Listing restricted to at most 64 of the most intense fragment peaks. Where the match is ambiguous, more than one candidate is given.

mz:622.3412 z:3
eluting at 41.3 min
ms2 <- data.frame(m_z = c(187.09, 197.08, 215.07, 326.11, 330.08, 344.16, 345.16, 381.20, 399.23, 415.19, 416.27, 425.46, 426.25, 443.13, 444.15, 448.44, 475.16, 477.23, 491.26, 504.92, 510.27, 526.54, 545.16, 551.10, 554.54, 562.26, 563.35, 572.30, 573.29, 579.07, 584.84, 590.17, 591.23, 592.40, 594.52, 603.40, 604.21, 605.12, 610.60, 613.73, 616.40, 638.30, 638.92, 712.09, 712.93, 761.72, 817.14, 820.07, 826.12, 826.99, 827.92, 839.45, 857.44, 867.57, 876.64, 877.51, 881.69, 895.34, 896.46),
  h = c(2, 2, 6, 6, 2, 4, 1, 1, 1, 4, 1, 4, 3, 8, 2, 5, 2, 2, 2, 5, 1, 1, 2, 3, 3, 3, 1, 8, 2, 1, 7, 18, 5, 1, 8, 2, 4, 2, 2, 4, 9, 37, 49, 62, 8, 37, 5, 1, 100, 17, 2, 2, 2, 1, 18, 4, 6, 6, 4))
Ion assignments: [(895.34, "y7"), (504.92, "y8^2 +I"), (638.30, "y11^2 +PAV"), (712.09, "y12^2 +F"), (761.72, "y13^2 +V"), (826.12, "y14^2 +E"), (876.64, "y15^2 +T"), (215.07, "b2 +IT"), (344.16, "b3 +E"), (443.13, "b4 +V"), (590.17, "b5 +F"), (326.11, "b3-H2O"), (572.30, "b5-H2O"), (187.09, "a2"), (415.19, "a4"), (562.26, "a5"), (616.40, "p-H2O^3"), (444.15, "b4 isotope"), (573.29, "b5-H2O isotope"), (591.23, "b5 isotope"), (896.46, "y7 isotope")]
Candidate sequences:
  ITEVFPAVIPQNHPFR | 0.99
Modifications: none; Chemical formula: C88H133N23O22; Precursor error: +1.2 ppm; Intensity explained: 68%; Bonds covered: 7 of 15; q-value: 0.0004; Stretches of unproven order: P6-V8, P10-R16

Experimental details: Experimental condition: run type: standard; material: synthetic tryptic peptide pool. Instrument: Orbitrap Fusion ETD (fragmentation by CID). Low-resolution MS/MS; allow 0.5 m/z on fragment masses. The sample consists of synthetic peptides.